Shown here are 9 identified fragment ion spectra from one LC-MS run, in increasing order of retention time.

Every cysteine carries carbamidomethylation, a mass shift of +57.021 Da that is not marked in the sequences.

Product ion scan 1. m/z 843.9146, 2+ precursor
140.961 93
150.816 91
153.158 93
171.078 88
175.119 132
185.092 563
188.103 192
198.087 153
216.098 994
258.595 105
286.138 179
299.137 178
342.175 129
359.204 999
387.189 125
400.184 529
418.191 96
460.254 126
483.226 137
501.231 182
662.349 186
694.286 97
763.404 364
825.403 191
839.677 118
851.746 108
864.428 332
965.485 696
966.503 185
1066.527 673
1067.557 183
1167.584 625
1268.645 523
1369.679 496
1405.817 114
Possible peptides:
  NTTTTTTTTTTTTPSR picked at isotope +1	99%
PTMs: none
Measured neutral mass: 1685.815 Da (M+1 peak)
Fragment annotation: y1+ +R 175.119; y3+ +PS 359.204; y4+ +T 460.254; y6+ +TT 662.349; y7+ +T 763.404; y8+ +T 864.428; y9+ +T 965.485; y10+ +T 1066.527; y11+ +T 1167.584; y12+ +T 1268.645; y13+ +T 1369.679; b2+ +NT 216.098; b4+ +TT 418.191; y3-NH3+ 342.175; b2-H2O+ 198.087; b3-H2O+ 299.137; b4-H2O+ 400.184; b5-H2O+ 501.231; a2+ 188.103; int PS 185.092; int TPS 286.138; int TTPS 387.189

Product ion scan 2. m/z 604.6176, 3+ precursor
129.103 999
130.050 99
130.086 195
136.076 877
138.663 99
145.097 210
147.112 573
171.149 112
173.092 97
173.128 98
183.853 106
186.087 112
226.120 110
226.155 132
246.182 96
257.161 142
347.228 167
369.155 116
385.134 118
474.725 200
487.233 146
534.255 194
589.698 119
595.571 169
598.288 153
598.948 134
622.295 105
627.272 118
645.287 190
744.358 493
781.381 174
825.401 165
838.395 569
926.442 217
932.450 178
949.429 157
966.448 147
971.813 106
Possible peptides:
  NKDGETVTQGGDDFTVK picked at isotope +1	90%
PTMs: none
Measured neutral mass: 1810.831 Da (M+1 peak)
Fragment annotation: y1+ +K 147.112; y2+ +V 246.182; y3+ +T 347.228; y7+ 781.381; y8+ +G 838.395; y9+ +Q 966.448; y10++ +T 534.255; b6+ 645.287; b7+ +V 744.358; b9++ +TQ 487.233; y1-H2O+ 129.103; y1-NH3+ 130.086; y9-NH3+ 949.429; y9-H2O++ 474.725; b2-NH3+ 226.120; b6-H2O+ 627.272; parent-H2O+++ 598.288; int QG 186.087

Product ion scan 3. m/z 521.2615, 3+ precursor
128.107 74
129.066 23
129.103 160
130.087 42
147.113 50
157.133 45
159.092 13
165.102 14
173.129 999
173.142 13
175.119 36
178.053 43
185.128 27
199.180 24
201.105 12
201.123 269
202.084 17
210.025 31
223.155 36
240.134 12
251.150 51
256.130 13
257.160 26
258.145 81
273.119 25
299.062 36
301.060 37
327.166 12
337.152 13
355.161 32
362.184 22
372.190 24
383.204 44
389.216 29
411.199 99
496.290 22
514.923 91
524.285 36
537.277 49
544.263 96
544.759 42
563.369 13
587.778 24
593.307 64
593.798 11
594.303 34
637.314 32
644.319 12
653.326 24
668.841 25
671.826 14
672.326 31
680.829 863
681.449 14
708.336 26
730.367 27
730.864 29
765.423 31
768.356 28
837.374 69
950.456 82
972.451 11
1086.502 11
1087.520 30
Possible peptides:
  TVSSVHLEDGFNQK picked at isotope +1	99%
PTMs: none
Measured neutral mass: 1560.763 Da (M+1 peak)
Fragment annotation: y1+ +K 147.113; y3+ +NQ 389.216; y5+ +GF 593.307; y6+ +D 708.336; y7+ +E 837.374; y8+ +L 950.456; y9+ +H 1087.520; y9++ 544.263; y10++ +V 593.798; y11++ +S 637.314; y12++ +S 680.829; y13++ +V 730.367; b2+ +TV 201.123; y1-H2O+ 129.103; y1-NH3+ 130.087; y2-H2O+ 257.160; y2-NH3+ 258.145; y3-NH3+ 372.190; y12-H2O++ 671.826; y12-NH3++ 672.326; a2+ 173.129; parent-H2O+++ 514.923; int HL-CO 223.155; int HL 251.150; int SSVH 411.199; y10++ 13C 594.303; y13++ 13C 730.864

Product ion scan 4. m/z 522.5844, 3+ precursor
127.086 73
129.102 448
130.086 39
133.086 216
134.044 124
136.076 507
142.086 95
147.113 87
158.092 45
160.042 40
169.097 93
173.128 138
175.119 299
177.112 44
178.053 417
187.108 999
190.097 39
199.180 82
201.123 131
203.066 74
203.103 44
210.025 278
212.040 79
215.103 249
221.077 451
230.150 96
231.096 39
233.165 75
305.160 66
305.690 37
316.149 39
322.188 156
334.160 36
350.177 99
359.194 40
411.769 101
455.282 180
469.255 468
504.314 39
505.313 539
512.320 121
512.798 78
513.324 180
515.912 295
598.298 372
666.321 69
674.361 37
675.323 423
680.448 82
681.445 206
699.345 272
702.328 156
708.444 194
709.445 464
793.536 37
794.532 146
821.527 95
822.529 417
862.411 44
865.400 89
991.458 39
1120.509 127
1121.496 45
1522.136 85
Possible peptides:
  DVTKEEYTEFFR picked at isotope +2	99%
PTMs: none
Measured neutral mass: 1564.731 Da (M+2 peak)
Fragment annotation: y1+ +R 175.119; y2+ +F 322.188; y3+ +F 469.255; y4+ +E 598.298; y5+ +T 699.345; y5++ 350.177; y6+ +Y 862.411; y7+ +E 991.458; y10++ +TKE 675.323; b2+ +DV 215.103; b3+ +T 316.149; b6+ +KEE 702.328; b7+ +Y 865.400; y1-NH3+ 158.092; y2-NH3+ 305.160; y10-H2O++ 666.321; a2+ 187.108; parent-H2O+++ 515.912; int VT-CO 173.128; int VT 201.123; int TE-CO 203.103; int TK 230.150; int TE 231.096; int TKE 359.194; imm Y 136.076

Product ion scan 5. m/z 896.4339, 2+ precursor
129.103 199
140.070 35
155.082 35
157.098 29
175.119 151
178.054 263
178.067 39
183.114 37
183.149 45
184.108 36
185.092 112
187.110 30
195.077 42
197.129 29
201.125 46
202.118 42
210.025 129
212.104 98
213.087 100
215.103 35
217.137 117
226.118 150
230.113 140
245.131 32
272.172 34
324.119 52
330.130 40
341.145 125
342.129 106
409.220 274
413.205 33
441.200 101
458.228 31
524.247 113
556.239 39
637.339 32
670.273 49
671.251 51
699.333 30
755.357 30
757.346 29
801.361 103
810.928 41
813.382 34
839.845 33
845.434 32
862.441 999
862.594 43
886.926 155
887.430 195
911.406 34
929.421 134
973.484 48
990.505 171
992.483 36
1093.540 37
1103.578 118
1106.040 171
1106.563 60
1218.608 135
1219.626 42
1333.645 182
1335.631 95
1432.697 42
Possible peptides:
  QTEVDDLQPQLDSFR picked at isotope +1	99%
PTMs: none
Measured neutral mass: 1790.853 Da (M+1 peak)
Fragment annotation: y1+ +R 175.119; y3+ +SF 409.220; y4+ +D 524.247; y5+ +L 637.339; y7+ +PQ 862.441; y8+ +Q 990.505; y9+ +L 1103.578; y10+ +D 1218.608; y11+ +D 1333.645; y12+ +V 1432.697; b2+ +QT 230.113; b4+ +EV 458.228; b7+ +DDL 801.361; b8+ +Q 929.421; y8-NH3+ 973.484; b2-H2O+ 212.104; b2-NH3+ 213.087; b3-H2O+ 341.145; b3-NH3+ 342.129; b4-NH3+ 441.200; b6-H2O+ 670.273; b6-NH3+ 671.251; b8-H2O+ 911.406; a2+ 202.118; parent-H2O++ 886.926; parent-NH3++ 887.430; int VD-CO 187.110; int VD 215.103; int QP 226.118; int VDD 330.130

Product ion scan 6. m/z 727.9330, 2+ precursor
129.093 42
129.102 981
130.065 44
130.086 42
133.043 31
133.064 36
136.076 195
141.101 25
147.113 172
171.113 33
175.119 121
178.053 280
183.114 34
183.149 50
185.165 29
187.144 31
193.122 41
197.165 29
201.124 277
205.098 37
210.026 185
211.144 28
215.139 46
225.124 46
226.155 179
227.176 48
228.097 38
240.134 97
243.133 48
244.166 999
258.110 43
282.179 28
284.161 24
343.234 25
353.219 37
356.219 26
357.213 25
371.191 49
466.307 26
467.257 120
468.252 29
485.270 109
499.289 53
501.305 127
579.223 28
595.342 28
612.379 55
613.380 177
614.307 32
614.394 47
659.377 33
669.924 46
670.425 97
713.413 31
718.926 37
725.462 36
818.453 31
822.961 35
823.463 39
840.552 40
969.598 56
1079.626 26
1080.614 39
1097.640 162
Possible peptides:
  DIKQELIIGSIPK picked at isotope +1	99%
PTMs: none
Measured neutral mass: 1453.851 Da (M+1 peak)
Fragment annotation: y1+ +K 147.113; y2+ +P 244.166; y5+ +GSI 501.305; y6+ +I 614.394; y8+ +LI 840.552; y9+ +E 969.598; y11++ +KQ 613.380; y12++ +I 669.924; b3+ +DIK 357.213; b4+ +Q 485.270; b5+ +E 614.307; b10+ 1097.640; y1-H2O+ 129.102; y1-NH3+ 130.086; y2-H2O+ 226.155; b4-H2O+ 467.257; b4-NH3+ 468.252; b7-NH3+ 823.463; b10-H2O+ 1079.626; a2+ 201.124; parent-NH3++ 718.926; int IG 171.113; int IP-CO 183.149; int IP 211.144; int EL-CO 215.139; int EL-H2O 225.124; int LI 227.176; int EL 243.133; int QE 258.110; int ELI 356.219; int QEL 371.191; int IKQE 499.289; y12++ 13C 670.425

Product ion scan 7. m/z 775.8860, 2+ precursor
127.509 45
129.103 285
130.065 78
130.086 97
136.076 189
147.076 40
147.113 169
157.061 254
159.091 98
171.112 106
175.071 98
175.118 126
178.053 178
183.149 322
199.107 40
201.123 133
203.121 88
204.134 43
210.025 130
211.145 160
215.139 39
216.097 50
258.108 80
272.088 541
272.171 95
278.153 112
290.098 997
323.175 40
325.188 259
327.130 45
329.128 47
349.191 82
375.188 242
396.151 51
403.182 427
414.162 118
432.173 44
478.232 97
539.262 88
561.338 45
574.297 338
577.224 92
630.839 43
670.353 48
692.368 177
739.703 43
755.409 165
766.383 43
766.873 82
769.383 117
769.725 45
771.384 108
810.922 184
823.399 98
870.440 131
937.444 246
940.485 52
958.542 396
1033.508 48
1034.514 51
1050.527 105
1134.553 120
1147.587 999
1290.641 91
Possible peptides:
  SSDLPINMTIEAMK picked at isotope +1	99%
PTMs: none
Measured neutral mass: 1549.757 Da (M+1 peak)
Fragment annotation: y1+ +K 147.113; y2+ +M 278.153; y3+ +A 349.191; y4+ +E 478.232; y6+ +TI 692.368; y7+ +M 823.399; y8+ +N 937.444; y9+ +I 1050.527; y10+ +P 1147.587; y10++ 574.297; y11++ +L 630.839; b2+ +SS 175.071; b3+ +D 290.098; b4+ +L 403.182; y1-H2O+ 129.103; y1-NH3+ 130.086; y9-NH3+ 1033.508; b2-H2O+ 157.061; b3-H2O+ 272.088; a2+ 147.076; a4+ 375.188; parent-H2O++ 766.383; parent-NH3++ 766.873; int LP-CO 183.149; int LP 211.145; int TI 215.139; int PIN 325.188; y9-NH3+ 13C 1034.514

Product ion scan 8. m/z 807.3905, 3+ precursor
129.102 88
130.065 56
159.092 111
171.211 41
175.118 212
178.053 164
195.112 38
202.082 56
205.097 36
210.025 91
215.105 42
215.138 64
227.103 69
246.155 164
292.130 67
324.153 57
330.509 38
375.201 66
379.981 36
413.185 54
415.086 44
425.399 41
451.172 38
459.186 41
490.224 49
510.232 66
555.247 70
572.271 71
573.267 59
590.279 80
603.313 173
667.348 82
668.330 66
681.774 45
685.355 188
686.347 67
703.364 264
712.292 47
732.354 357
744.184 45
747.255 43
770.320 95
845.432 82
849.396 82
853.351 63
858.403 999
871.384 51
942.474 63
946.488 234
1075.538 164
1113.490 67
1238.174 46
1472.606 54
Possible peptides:
  STSSNIIPPEWMETIEIDEAR picked at isotope +2	99%
PTMs: none
Measured neutral mass: 2419.150 Da (M+2 peak)
Fragment annotation: y1+ +R 175.118; y2+ +A 246.155; y3+ +E 375.201; y4+ +D 490.224; y5+ +I 603.313; y6+ +E 732.354; y7+ +I 845.432; y8+ +T 946.488; y9+ +E 1075.538; y14++ 858.403; b6+ 590.279; b7+ +I 703.364; y14-H2O++ 849.396; b5-H2O+ 459.186; b6-H2O+ 572.271; b7-H2O+ 685.355; b7-NH3+ 686.347; int PP 195.112; int SN 202.082; int TI 215.138; int PE 227.103; int PPE 324.153; int PEW 413.185; int PPEW 510.232; int PPEWME 770.320; imm W 159.092

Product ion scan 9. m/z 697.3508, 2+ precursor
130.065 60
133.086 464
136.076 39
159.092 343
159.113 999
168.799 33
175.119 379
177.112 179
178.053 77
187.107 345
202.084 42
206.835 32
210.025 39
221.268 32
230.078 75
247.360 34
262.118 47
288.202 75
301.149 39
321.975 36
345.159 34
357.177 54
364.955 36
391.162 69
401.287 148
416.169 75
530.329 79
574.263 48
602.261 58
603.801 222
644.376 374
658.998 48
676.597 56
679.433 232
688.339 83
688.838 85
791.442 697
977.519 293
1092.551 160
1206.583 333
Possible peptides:
  SVNDWFNELLR picked at isotope +1	99%
PTMs: none
Measured neutral mass: 1392.687 Da (M+1 peak)
Fragment annotation: y1+ +R 175.119; y2+ +L 288.202; y3+ +L 401.287; y4+ +E 530.329; y5+ +N 644.376; y6+ +F 791.442; y7+ +W 977.519; y8+ +D 1092.551; y9+ +N 1206.583; y9++ 603.801; b2+ +SV 187.107; b3+ +N 301.149; b5+ +DW 602.261; a2+ 159.113; a5+ 574.263; parent-NH3++ 688.339; int ND-CO 202.084; int ND 230.078; int FN 262.118; int NEL 357.177; int FNE 391.162; imm W 159.092; parent-NH3++ 13C 688.838

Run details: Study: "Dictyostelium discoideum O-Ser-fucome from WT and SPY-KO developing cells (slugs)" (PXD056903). The sample was taken from Dictyostelium discoideum. O-fucosylated proteins of Dictyostelium discoideum slugs were captured by immunoprecipitation with anti-O-Ser-fucose antibodies. Wild-type AX3 was compared with a spy knockout lacking the O-fucosyltransferase, using three biological replicates with three technical replicates each. Sample details: strain: AX3; genotype: wild type; treatment: immunoprecipitation with anti-O-Ser-fucose antibody; extract: anti-FOS immunoprecipitate. Proteins were subjected to digestion with trypsin. How were the spectra acquired? On Q Exactive Plus, using HCD.